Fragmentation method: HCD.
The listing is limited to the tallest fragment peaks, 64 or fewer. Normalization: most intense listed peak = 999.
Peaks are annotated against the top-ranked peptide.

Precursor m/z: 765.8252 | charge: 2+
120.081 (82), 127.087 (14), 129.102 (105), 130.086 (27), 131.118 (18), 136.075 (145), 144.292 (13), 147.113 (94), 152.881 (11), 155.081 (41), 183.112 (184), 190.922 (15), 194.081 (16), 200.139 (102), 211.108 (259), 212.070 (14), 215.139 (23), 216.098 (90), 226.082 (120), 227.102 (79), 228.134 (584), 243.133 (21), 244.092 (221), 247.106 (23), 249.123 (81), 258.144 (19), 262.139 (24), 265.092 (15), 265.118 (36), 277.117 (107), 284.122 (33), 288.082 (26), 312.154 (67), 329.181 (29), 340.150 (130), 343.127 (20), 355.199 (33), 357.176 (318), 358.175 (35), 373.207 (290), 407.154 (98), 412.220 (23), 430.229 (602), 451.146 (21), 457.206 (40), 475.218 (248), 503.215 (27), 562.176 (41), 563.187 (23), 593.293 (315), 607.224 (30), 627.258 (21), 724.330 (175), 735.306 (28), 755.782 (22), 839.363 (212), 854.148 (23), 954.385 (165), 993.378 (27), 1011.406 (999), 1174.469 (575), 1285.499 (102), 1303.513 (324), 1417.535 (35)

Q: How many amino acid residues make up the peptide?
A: Number of residues: 13.

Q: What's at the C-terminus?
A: K = lysine.

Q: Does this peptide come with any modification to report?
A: No, nothing to report.

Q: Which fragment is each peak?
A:
y1 +K 147.113
y3 +PE 373.207
y4 +G 430.229
y5 +Y 593.293
y6 +M 724.330
y7 +D 839.363
y8 +D 954.385
y9 +G 1011.406
y10 +Y 1174.469
y11 +E 1303.513
b2 +LN 228.134
b3 +E 357.176
y1-18 129.102
y1-17 130.086
y2-18 258.144
y3-18 355.199
y4-18 412.220
y11-18 1285.499
b2-17 211.108
b3-17 340.150
b4-17 503.215
a2 200.139
a3 329.181
int GP-28 127.087
int GP 155.081
int NE-28 216.098
int NE-18 226.082
int PE 227.102
int NE 244.092
int GPE 284.122
int GDD 288.082
int NEY 407.154
int YGDD 451.146
Imm-Y 136.075

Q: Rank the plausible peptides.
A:
1. LNEYGDDMYGPEK [very high]